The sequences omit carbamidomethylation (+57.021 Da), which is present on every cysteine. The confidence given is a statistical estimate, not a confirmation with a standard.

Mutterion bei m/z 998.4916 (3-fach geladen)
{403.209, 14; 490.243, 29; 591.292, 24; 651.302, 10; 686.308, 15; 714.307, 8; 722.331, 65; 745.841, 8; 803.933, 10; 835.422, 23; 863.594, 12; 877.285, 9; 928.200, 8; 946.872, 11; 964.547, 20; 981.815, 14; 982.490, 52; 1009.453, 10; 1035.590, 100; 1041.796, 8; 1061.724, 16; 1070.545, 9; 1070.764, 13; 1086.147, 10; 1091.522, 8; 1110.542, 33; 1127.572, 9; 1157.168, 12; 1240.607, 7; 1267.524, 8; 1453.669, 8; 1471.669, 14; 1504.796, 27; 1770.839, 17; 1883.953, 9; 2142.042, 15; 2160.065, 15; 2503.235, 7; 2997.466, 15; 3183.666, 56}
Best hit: AQTPEGHFGNVYSTPLALQFLMTSPMR, highly likely, 90%
Modified residues: none | Precursor error: -1.5 ppm | Backbone bonds with an ion: 10 of 26 | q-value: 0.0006 | From protein: Transcobalamin-2 (TCN2, P20062) | Residues whose order the peaks leave open: A1-Y12, S13-T14, P15-A17, P25-R27
Matched peaks: 403.209 [y3] | 490.243 [y4] | 591.292 [y5] | 651.302 [b12(2+)] | 686.308 [b13-NH3(2+)] | 722.331 [y6] | 835.422 [y7] | 982.490 [y8] | 1110.542 [y9] | 1127.572 [b21-H2O(2+)] | 1471.669 [b14-H2O] | 1504.796 [y13] | 1770.839 [b17] | 1883.953 [b18] | 2142.042 [b20-NH3]

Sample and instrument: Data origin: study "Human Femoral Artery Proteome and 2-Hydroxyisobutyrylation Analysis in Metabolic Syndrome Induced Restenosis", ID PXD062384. The sample was taken from Homo sapiens. The sample was digested using trypsin. The instrument was timsTOF Pro. Peaks come from MaxQuant's processed lists, in which most multiply charged fragments are given as 1+.